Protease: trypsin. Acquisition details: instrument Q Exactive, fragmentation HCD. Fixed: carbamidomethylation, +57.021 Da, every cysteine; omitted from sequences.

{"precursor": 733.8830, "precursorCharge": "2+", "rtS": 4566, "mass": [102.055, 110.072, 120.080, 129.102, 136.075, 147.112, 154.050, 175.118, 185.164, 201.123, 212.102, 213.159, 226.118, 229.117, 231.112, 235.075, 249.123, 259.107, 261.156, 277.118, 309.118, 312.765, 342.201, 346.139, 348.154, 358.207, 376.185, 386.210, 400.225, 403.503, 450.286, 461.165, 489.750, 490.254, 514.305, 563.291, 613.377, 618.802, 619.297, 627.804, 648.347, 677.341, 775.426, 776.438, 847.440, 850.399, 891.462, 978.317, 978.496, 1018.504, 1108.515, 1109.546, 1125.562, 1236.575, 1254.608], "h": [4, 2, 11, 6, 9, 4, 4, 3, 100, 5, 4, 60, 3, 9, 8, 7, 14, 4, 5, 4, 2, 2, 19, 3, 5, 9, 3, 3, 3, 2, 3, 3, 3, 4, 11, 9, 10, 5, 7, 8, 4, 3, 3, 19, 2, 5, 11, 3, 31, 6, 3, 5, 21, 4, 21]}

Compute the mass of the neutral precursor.
Mass (neutral) 1465.751 Da, computed as (m/z − 1.00728) × 2.

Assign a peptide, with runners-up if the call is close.
LVEFSDYVRPNK (confidence 99%)

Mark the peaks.
147.112 -> y1 | 261.156 -> y2 | 358.207 -> y3 | 514.305 -> y4 | 613.377 -> y5 | 776.438 -> y6 | 891.462 -> y7 | 978.496 -> y8 | 489.750 -> y8++ | 1125.562 -> y9 | 563.291 -> y9++ | 1254.608 -> y10 | 627.804 -> y10++ | 677.341 -> y11++ | 213.159 -> b2 | 342.201 -> b3 | 1109.546 -> b9 | 129.102 -> y1-H2O | 618.802 -> y10-H2O++ | 619.297 -> y10-NH3++ | 185.164 -> a2 | 201.123 -> int(VE-CO) | 212.102 -> int(PN) | 229.117 -> int(VE) | 249.123 -> int(EF-CO) | 259.107 -> int(EF-H2O) | 277.118 -> int(EF) | 376.185 -> int(VEF) | 102.055 -> E immonium | 120.080 -> F immonium | 136.075 -> Y immonium

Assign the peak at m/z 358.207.
The peak at m/z 358.207 is y3: the last 3 residues (PNK), charge 1+.

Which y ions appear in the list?
y1, y2, y3, y4, y5, y6, y7, y8, y9, y10 and y11.

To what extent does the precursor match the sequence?
The mass error is -3.5 ppm, as the calculated m/z is 733.8855.